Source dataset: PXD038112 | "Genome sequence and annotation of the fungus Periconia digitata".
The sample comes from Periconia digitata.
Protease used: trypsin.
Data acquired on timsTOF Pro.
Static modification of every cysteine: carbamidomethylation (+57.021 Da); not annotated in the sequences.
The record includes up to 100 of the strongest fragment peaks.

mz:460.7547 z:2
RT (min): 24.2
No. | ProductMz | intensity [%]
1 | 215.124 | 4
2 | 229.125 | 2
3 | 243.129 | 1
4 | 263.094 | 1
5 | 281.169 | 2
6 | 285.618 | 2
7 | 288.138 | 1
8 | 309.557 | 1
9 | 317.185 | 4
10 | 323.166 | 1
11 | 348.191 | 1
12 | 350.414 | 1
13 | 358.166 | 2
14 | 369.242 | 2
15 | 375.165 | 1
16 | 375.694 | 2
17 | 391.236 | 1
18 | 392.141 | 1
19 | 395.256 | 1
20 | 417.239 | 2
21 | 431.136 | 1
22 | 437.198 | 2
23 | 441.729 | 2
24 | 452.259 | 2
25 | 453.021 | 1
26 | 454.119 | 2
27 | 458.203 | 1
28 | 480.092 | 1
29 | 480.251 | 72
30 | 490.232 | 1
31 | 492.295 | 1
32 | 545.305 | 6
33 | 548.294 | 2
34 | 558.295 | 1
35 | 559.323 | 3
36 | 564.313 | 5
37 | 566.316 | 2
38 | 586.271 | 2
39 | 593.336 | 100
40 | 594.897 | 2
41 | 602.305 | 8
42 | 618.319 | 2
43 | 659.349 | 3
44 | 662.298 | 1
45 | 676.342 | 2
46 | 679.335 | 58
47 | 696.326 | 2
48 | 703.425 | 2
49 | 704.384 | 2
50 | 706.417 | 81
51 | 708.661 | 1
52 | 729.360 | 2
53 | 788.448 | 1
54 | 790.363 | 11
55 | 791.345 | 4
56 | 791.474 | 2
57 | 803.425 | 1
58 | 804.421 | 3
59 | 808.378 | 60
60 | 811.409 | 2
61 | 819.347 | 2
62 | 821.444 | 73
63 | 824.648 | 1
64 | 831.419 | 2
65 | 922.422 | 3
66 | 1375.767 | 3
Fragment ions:
480.251  y4
593.336  y5
706.417  y6
821.444  y7
229.125  y2-NH3
803.425  y7-H2O
804.421  y7-NH3
452.259  prec-NH3++
348.191  internal LYA
Sequence: VDILYAAR
Certainty: 80%
Next best: n/a
Precursor neutral mass: 919.495 Da